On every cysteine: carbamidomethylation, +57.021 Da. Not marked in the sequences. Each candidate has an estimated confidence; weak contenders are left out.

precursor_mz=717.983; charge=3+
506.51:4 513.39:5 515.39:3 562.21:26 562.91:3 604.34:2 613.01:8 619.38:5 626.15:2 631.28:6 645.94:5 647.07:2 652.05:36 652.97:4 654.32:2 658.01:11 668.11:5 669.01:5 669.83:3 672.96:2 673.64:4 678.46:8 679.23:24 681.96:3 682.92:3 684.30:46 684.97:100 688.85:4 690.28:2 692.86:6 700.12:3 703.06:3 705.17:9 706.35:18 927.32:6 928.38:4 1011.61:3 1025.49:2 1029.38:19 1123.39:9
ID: AKEVENEQTPVS(+79.97)EPEEEK (confidence 0.90)
Monoisotopic mass: 2150.9257 Da | Bonds covered: 3 of 17 | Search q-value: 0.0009 | Protein match: Band 4.1-like protein 2 (Epb41l2, O70318) | Taxon: Mus musculus
Assignments:
631.28  y5
927.32  y7
1123.39  y9
562.21  y9^2
1029.38  b9
515.39  b9^2
1025.49  y9-98
513.39  y9-98^2
654.32  b6-17
684.97  p-98^3

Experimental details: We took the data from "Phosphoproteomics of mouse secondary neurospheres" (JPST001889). The sample is from Mus musculus. Proteins extracted from secondary neurospheres, digested, phosphopeptides enriched by HAMMOC (hydroxy acid-modified metal oxide chromatography), label-free nanoLC-MS/MS on LTQ Orbitrap, Mascot search, phosphopeptide peak areas clustered. Experimental condition: material: secondary neurospheres (neural stem cells). The proteins underwent trypsin digestion. Mass spectrometer: LTQ Orbitrap. Low-resolution MS/MS; allow 0.5 m/z on fragment masses.